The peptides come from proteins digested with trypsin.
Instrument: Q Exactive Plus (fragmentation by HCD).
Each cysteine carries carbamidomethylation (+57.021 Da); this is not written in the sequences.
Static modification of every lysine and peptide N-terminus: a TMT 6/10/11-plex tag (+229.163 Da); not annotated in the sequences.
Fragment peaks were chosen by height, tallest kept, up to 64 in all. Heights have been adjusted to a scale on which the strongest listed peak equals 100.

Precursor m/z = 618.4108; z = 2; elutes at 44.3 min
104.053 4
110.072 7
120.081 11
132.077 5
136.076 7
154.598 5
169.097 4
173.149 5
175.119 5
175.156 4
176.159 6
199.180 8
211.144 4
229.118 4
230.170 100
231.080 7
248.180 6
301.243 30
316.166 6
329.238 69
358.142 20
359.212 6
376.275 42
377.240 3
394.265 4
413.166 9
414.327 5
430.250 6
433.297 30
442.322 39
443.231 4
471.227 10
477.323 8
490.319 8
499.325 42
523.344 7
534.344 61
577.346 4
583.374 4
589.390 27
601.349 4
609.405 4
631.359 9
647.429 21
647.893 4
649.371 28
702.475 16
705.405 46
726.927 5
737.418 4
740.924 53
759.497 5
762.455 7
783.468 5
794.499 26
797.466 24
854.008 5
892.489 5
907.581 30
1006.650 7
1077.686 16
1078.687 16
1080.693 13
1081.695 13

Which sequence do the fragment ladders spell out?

Precursor m/z = 618.4108, charge = 2+, neutral mass = 1234.807 Da.

y ladder, read from the C-terminal end, beginning with water plus a proton (19.018):
y1 376.275: +357.257 = K(+229.16)
y2 477.323: +101.048 = T
y3 534.344: +57.021 = G
y4 647.429: +113.085 = L/I
y5 794.499: +147.070 = F
y6 907.581: +113.082 = L/I
MH+ exceeds the last y ion by 328.23, corresponding to V with the terminal +229.16

b ladder as read from the N-terminus, with a proton (1.007) as the base:
b1 329.238: +328.231 = V with the terminal +229.16
b2 442.322: +113.084 = L/I
b3 589.390: +147.068 = F
b4 702.475: +113.085 = L/I
b5 759.497: +57.022 = G
From the last b ion to the whole peptide (MH+ - H2O): 458.31 = possibly K(+229.16) + T (order not shown)

Sequence matched: VIFIGTK (theoretical mass 1234.805 Da). These steps cannot tell L from I.

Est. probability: 99%
Peaks accounted for: y1 at 376.275 | y2 at 477.323 | y3 at 534.344 | y4 at 647.429 | y5 at 794.499 | y6 at 907.581 | b1 at 329.238 | b2 at 442.322 | b3 at 589.390 | b4 at 702.475 | b5 at 759.497 | a1 at 301.243 | a2 at 414.327 | parent-H2O^2 at 609.405 | imm F at 120.081 | whole tag at 230.170